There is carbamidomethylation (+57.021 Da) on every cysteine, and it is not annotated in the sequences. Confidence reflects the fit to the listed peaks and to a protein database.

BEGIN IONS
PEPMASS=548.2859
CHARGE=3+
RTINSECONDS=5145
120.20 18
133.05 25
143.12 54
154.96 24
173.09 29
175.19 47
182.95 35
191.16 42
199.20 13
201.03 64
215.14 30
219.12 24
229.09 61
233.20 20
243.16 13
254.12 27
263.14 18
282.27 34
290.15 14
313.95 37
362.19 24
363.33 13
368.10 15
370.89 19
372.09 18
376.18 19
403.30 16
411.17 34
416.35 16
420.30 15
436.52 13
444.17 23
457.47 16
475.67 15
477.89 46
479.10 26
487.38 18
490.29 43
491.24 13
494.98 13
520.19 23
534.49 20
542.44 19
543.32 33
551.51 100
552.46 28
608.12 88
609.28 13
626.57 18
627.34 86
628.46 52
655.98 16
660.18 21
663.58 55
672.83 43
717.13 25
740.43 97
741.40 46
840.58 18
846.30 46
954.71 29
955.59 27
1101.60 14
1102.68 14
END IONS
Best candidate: EAVELFDVIHSLDR - high, 99%
PTMs: none
Share of listed intensity explained: 43%
Backbone bonds with an ion: 12 of 13
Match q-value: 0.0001
Neutral mass: 1641.836 Da
Peak assignments: 551.51 y9++; 740.43 y6; 608.12 y10++; 627.34 y5; 201.03 b2; 175.19 y1; 741.40 y6 isotope; 477.89 y8++; 672.83 y11++; 490.29 y4; 411.17 b4-H2O; 173.09 a2; 370.89 y6++; 120.20 imm F; 403.30 y3; 420.30 y7++; 368.10 y9+++; 1101.60 y9; 290.15 y2; 491.24 y4 isotope

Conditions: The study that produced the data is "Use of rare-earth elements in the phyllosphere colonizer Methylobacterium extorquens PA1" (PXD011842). The sample was taken from Methylorubrum extorquens PA1. Sample details: strain: PA1; material: bacterial cells; setting: in planta (Arabidopsis thaliana phyllosphere). The enzyme used for digestion was trypsin. Measured on Orbitrap Fusion (HCD). Low-resolution MS/MS; allow 0.5 m/z on fragment masses.